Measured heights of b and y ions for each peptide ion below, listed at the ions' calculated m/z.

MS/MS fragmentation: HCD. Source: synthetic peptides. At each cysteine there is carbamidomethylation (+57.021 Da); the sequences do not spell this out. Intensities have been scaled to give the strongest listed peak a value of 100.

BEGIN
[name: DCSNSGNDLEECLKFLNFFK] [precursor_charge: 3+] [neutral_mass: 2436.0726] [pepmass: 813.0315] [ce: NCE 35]
M/Z	height	label
147.113	36.0	y1
276.065	100.0	b2
294.181	55.0	y2
363.097	15.0	b3
441.250	24.0	y3
472.274	3.0	y7^2
477.140	4.0	b4
528.816	1.0	y8^2
555.293	27.0	y4
564.172	8.0	b5
608.831	7.0	y9^2
668.377	18.0	y5
673.352	9.0	y10^2
737.874	15.0	y11^2
794.416	16.0	y12^2
815.445	28.0	y6
851.929	12.0	y13^2
908.951	8.0	y14^2
937.461	22.0	y15^2
943.540	17.0	y7
980.977	22.0	y16^2
1037.999	10.0	y17^2
1056.624	7.0	y8
1081.515	15.0	y18^2
1216.655	7.0	y9
1345.697	3.0	y10
END

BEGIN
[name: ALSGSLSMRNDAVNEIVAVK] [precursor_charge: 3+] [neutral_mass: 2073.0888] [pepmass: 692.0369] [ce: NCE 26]
M/Z	height	label
147.113	2.0	y1
185.128	18.0	b2
246.181	1.0	y2
272.160	3.0	b3
317.218	3.0	y3
416.214	1.0	b5
416.287	2.0	y4
529.371	2.0	y5
658.413	1.0	y6
664.370	2.0	y12^2
729.890	3.0	y13^2
772.456	8.0	y7
773.406	13.0	y14^2
829.948	10.0	y15^2
871.525	3.0	y8
873.464	6.0	y16^2
901.975	20.0	y17^2
942.562	2.0	y9
945.491	100.0	y18^2
1002.033	1.0	y19^2
END

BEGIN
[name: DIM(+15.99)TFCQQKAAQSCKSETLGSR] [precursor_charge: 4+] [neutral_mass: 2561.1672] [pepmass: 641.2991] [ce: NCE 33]
M/Z	height	label
175.119	100.0	y1
229.118	66.0	b2
262.151	8.0	y2
319.172	24.0	y3
376.154	19.0	b3
432.257	17.0	y4
439.241	25.0	y8^2
508.260	9.0	y14^3
519.256	16.0	y9^2
533.304	44.0	y5
562.772	23.0	y10^2
593.632	10.0	y16^3
626.801	13.0	y11^2
646.976	54.0	y17^3
662.347	43.0	y6
695.998	45.0	y18^3
697.838	41.0	y13^2
729.681	50.0	y19^3
749.379	80.0	y7
761.886	39.0	y14^2
778.693	35.0	y20^3
825.915	36.0	y15^2
877.474	24.0	y8
889.944	24.0	y16^2
969.960	35.0	y17^2
1037.504	16.0	y9
1043.494	10.0	y18^2
1124.536	20.0	y10
END

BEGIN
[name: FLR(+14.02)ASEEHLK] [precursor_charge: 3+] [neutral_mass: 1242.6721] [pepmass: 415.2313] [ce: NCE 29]
M/Z	height	label
147.113	13.0	y1
199.132	3.0	y3^2
216.142	4.0	b3^2
251.660	1.0	b4^2
260.197	18.0	y2
261.160	2.0	b2
295.176	1.0	b5^2
397.256	10.0	y3
431.277	2.0	b3
492.267	32.0	y8^2
502.314	1.0	b4
526.298	9.0	y4
548.809	100.0	y9^2
589.346	6.0	b5
655.341	5.0	y5
718.388	12.0	b6
742.373	3.0	y6
813.410	4.0	y7
847.431	17.0	b7
END

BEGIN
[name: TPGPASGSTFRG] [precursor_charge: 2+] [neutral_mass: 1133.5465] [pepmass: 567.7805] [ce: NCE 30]
M/Z	height	label
199.108	19.0	b2
256.129	12.0	b3
353.182	2.0	b4
379.209	2.0	y3
424.219	2.0	b5
440.220	44.0	y9^2
468.730	32.0	y10^2
480.257	3.0	y4
511.251	2.0	b6
517.257	100.0	y11^2
530.265	2.0	b11^2
568.273	99.0	b7
624.310	27.0	y6
711.342	36.0	y7
782.379	21.0	y8
879.432	23.0	y9
936.453	47.0	y10
1033.506	2.0	y11
END

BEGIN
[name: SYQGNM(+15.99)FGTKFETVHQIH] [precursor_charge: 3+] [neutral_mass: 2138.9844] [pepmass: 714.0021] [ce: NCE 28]
M/Z	height	label
156.077	67.0	y1
251.103	37.0	b2
267.643	3.0	y4^2
269.161	19.0	y2
317.177	1.0	y5^2
367.701	3.0	y6^2
379.161	10.0	b3
397.219	8.0	y3
436.183	3.0	b4
505.756	4.0	y8^2
534.278	25.0	y4
569.804	5.0	y9^2
620.328	2.0	y10^2
633.347	6.0	y5
648.838	14.0	y11^2
697.261	2.0	b6
722.373	15.0	y12^2
734.394	11.0	y6
795.890	12.0	y13^2
852.912	13.0	y14^2
863.437	8.0	y7
881.422	100.0	y15^2
945.452	41.0	y16^2
992.965	2.0	b17^2
1010.505	12.0	y8
1026.983	2.0	y17^2
1138.600	3.0	y9
1296.670	4.0	y11
1443.738	2.0	y12
END

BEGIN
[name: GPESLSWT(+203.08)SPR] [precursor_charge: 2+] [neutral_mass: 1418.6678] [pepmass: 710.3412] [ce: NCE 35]
M/Z	height	label
155.081	80.0	b2
175.119	10.0	y1
272.172	37.0	y2
284.124	42.0	b3
359.204	43.0	y3
371.156	15.0	b4
663.331	9.0	y4
849.410	30.0	y5
936.442	100.0	y6
1049.526	15.0	y7
1136.558	52.0	y8
1265.601	13.0	y9
END